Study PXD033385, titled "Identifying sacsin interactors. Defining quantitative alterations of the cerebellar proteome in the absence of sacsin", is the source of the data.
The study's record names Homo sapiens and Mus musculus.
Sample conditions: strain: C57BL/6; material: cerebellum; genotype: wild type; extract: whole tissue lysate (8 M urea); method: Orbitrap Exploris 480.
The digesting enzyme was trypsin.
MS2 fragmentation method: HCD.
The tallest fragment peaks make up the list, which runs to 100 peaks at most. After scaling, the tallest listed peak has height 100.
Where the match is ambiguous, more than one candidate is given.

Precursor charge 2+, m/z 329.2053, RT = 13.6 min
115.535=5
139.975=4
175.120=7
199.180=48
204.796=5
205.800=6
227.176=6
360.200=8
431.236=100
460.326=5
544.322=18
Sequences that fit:
1) ILGAGAR (prob. 45%)
2) LLGAGAR (prob. 45%)
Measured neutral mass: 656.396 Da
Peak assignments (first sequence):
* 431.236 = y5
* 199.180 = a2
* 544.322 = y6
* 175.120 = y1
* 227.176 = b2